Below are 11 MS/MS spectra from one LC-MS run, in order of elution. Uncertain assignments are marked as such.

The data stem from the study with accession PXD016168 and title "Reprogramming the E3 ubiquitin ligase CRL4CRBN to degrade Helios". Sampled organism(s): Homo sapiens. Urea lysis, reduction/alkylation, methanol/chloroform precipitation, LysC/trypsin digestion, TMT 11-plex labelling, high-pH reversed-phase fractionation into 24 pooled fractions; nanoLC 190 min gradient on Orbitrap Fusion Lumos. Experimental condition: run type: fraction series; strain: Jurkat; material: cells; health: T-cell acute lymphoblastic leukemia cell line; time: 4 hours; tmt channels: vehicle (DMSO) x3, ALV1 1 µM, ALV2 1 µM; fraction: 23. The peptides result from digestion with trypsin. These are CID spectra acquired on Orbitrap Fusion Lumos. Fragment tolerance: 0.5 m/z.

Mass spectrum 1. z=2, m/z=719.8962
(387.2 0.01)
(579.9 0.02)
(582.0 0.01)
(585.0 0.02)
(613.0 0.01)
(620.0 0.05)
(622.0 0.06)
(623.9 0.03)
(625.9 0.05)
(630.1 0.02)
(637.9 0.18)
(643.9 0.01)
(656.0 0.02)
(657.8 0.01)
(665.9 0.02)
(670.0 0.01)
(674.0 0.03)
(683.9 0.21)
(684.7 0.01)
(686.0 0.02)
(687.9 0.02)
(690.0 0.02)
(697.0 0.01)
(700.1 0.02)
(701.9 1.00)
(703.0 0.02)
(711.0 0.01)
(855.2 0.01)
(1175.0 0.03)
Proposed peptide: unknown

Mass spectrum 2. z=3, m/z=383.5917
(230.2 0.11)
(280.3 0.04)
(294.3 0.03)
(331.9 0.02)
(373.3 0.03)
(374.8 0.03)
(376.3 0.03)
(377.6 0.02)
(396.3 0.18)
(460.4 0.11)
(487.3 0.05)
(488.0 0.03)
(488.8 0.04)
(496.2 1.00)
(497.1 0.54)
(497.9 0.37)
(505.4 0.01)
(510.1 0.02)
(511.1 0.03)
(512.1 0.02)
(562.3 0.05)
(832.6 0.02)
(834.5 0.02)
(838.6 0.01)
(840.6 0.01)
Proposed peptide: no peptide assigned

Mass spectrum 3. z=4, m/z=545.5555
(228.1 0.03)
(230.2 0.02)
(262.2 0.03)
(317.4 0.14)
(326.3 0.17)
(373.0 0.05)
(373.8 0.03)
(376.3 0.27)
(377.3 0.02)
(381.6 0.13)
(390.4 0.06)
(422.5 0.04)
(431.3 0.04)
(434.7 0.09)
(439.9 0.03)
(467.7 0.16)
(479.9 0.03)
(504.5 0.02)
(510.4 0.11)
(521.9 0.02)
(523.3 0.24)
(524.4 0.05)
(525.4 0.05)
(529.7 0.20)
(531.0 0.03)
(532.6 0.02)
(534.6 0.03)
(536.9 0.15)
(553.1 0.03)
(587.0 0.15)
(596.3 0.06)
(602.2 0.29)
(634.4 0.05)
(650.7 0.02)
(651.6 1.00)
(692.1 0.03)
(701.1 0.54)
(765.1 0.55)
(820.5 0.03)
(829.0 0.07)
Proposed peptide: unidentified

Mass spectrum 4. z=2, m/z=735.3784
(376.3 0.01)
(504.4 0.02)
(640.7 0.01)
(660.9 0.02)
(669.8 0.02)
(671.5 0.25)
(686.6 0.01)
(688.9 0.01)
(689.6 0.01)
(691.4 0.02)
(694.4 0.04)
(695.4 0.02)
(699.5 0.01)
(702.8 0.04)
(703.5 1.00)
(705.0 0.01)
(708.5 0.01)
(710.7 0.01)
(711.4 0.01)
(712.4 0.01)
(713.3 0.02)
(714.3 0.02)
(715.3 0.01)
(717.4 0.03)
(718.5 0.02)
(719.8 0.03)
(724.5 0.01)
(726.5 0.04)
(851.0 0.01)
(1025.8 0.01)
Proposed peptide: [TMT6plex]-TNVALM[Oxidation]C[Carbamidomethyl]M[Oxidation]LR, 0.60
Fragment annotation: 726.5 is parent-H2O²⁺

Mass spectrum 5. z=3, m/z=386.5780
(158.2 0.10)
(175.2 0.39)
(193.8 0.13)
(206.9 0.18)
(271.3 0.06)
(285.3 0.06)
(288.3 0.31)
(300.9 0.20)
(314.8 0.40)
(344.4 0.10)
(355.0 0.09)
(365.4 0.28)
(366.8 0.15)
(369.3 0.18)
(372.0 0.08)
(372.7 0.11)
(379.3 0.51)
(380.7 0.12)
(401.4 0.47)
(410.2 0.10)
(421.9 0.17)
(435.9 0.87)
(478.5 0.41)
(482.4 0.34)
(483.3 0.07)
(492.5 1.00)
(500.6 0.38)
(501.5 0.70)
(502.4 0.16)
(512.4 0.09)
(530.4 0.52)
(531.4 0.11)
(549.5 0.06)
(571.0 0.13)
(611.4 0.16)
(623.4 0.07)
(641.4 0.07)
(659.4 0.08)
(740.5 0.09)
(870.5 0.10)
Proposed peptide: [TMT6plex]-RLEELLR, 0.95
Theoretical neutral mass: 1156.7131 Da; Residues whose order the peaks leave open: none
Fragment annotation: 175.2 is y1, 288.3 is y2, 401.4 is y3, 530.4 is y4, 659.4 is y5, 193.8 is b1²⁺, 314.8 is b3²⁺, 379.3 is b4²⁺, 870.5 is b5, 435.9 is b5²⁺, 492.5 is b6²⁺, 158.2 is y1-NH3, 271.3 is y2-NH3, 512.4 is y4-H2O, 641.4 is y5-H2O, 482.4 is b2-NH3, 611.4 is b3-NH3, 380.7 is parent-H2O³⁺, 483.3 is b2-NH3+i, 531.4 is y4+i

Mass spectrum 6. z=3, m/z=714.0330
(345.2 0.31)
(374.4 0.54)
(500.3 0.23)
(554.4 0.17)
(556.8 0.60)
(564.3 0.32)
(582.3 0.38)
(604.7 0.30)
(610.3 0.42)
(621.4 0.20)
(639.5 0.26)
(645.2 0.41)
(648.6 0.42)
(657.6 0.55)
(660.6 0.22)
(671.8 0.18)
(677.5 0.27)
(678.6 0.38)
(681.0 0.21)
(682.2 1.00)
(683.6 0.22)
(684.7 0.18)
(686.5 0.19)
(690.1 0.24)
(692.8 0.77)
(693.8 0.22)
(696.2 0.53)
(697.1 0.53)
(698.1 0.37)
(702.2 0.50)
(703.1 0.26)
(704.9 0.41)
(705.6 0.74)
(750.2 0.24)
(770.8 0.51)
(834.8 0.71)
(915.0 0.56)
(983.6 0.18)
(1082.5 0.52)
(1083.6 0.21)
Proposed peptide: none found

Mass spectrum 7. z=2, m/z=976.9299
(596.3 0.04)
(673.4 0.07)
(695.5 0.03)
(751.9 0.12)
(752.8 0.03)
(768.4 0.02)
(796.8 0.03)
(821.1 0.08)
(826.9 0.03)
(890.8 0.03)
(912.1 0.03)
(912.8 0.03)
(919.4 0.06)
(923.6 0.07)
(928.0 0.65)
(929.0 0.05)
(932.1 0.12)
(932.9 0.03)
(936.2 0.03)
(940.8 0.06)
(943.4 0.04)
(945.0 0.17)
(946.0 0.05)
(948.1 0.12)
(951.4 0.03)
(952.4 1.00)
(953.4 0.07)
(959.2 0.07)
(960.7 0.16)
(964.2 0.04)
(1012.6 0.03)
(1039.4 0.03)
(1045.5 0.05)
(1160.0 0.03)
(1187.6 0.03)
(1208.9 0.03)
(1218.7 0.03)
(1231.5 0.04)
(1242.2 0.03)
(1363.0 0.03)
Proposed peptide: unidentified

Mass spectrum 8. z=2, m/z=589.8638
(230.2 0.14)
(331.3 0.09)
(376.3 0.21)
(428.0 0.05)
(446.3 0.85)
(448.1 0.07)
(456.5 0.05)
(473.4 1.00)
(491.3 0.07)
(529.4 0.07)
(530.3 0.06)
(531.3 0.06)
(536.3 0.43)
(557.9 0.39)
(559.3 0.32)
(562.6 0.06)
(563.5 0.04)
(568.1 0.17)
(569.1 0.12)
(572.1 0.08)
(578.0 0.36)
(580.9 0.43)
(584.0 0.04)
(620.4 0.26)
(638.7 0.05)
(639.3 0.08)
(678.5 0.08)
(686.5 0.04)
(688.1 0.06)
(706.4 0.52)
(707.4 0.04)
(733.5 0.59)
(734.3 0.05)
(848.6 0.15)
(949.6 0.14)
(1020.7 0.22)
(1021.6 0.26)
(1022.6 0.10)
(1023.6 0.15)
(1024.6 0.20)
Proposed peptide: unknown

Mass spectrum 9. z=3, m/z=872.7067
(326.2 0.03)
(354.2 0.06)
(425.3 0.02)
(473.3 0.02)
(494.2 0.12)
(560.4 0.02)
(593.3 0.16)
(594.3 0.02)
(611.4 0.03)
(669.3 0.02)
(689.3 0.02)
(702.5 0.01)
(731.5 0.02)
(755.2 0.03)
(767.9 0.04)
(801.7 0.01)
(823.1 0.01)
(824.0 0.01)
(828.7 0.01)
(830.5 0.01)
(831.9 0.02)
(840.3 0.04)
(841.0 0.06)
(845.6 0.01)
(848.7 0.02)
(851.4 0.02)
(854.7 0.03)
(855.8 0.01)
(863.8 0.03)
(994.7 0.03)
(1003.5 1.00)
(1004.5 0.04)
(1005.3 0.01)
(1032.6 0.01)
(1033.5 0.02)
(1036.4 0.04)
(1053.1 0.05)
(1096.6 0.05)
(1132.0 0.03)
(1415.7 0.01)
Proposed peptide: unassigned

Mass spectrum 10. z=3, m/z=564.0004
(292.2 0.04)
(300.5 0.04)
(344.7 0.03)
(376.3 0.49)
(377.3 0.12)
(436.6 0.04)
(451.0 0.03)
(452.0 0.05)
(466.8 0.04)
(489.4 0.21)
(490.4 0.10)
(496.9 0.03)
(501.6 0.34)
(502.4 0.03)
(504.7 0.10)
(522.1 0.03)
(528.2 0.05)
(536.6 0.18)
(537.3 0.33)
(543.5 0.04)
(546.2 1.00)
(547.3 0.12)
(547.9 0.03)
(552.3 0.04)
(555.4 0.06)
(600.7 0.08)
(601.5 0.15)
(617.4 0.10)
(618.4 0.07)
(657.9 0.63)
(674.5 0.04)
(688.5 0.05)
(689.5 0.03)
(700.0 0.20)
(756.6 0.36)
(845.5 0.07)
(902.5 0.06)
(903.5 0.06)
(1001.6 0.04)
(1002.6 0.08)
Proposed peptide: unidentified

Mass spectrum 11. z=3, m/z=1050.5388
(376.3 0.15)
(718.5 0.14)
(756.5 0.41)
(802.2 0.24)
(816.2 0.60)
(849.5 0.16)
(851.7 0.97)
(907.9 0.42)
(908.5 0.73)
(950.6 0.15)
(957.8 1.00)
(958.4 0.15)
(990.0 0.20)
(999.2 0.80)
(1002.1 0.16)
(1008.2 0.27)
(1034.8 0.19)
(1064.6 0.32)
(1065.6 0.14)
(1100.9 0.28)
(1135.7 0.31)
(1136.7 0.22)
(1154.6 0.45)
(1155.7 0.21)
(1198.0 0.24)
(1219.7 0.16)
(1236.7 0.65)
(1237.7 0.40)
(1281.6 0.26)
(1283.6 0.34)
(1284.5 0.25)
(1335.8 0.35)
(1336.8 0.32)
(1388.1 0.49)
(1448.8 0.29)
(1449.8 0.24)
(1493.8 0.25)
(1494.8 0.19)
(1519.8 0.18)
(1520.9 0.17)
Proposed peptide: unassigned